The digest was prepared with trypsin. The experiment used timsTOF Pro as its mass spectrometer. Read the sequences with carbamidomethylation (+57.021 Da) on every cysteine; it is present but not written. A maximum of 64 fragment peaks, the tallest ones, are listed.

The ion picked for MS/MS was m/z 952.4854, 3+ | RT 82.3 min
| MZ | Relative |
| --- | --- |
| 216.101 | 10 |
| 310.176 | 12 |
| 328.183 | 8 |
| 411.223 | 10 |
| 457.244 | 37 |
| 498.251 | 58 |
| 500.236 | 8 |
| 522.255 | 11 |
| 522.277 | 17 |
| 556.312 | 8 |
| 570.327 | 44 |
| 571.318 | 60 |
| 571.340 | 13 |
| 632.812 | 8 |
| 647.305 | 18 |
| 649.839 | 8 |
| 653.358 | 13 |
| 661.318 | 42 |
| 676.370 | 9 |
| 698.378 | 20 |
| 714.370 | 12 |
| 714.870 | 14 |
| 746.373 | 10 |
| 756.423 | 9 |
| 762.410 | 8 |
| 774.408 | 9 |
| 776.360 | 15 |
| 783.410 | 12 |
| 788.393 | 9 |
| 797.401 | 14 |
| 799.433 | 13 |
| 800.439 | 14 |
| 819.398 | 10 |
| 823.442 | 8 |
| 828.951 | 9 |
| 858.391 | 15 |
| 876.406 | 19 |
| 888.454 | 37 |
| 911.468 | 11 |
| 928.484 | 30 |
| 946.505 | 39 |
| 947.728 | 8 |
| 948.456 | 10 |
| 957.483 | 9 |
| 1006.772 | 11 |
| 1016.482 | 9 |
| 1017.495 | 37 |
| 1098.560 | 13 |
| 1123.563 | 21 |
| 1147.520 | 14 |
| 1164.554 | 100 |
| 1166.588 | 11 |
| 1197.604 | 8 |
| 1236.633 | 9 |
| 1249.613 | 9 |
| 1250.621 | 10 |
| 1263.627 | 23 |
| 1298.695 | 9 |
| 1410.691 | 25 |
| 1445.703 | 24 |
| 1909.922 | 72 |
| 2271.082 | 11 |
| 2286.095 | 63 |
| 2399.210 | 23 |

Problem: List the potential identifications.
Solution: TNQLIQTFPVSSEFVFENIYSTYK
Probability: 90%
Other contenders: none found

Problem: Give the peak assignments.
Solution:
216.101  b2
310.176  y2
411.223  y3
457.244  b4
498.251  y4
500.236  y8-H2O++
570.327  b5
647.305  PVSSEF internal
661.318  y5
698.378  b6
774.408  y6
799.433  b7
888.454  y7
928.484  b8-H2O
946.505  b8
1017.495  y8
1147.520  y9-NH3
1164.554  y9
1263.627  y10
1298.695  b12-H2O
1410.691  y11
1445.703  b13
1909.922  y16
2286.095  y19
2399.210  y20